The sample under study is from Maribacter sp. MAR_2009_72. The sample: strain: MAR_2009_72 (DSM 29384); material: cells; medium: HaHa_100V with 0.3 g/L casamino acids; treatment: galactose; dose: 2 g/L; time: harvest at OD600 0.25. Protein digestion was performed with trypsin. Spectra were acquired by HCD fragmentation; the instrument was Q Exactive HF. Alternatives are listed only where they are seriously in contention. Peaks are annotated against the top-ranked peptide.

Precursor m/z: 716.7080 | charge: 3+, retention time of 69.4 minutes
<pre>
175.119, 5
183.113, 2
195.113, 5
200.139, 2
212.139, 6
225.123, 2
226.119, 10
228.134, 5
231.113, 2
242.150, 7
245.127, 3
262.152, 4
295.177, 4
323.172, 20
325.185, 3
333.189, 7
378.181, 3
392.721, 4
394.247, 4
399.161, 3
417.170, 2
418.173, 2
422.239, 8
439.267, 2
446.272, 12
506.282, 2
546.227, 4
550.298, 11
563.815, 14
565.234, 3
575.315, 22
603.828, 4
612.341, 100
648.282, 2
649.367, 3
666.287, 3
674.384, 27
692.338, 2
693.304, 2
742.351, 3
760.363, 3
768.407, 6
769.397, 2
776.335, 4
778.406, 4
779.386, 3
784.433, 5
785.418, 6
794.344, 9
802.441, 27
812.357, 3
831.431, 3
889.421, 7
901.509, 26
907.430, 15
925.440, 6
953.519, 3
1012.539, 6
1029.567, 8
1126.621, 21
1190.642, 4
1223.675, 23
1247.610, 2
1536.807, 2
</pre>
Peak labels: {"175.12": "y1", "195.11": "int PP", "200.14": "int QV-CO", "226.12": "int PQ", "228.13": "int QV", "245.13": "y2-NH3", "262.15": "y2", "323.17": "int PPQ", "325.19": "int PQV", "333.19": "y3", "392.72": "y7-H2O 2+", "399.16": "b6-H2O", "417.17": "b6", "422.24": "int PPQV", "446.27": "y4", "506.28": "y9-H2O 2+", "546.23": "b7-H2O", "550.30": "int PPQVQ", "563.82": "y10 2+", "575.32": "y5", "603.83": "y11-NH3 2+", "612.34": "y11 2+", "649.37": "int PPQVQV", "674.38": "y6", "693.30": "b8-H2O", "784.43": "y7-H2O", "785.42": "y7-NH3", "794.34": "b9-H2O", "802.44": "y7", "812.36": "b9", "901.51": "y8", "907.43": "b10-H2O", "925.44": "b10", "1012.54": "y9-NH3", "1029.57": "y9", "1126.62": "y10", "1223.68": "y11", "1247.61": "b13"}
Rank 1: GASGGSFFTIPPQVQVEIASR, probability 0.99
Mods: none
Precursor error: +0.5 ppm
Bond coverage: 13 of 20
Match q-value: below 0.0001
Residues the ladder does not order: G1-S6, F7-T9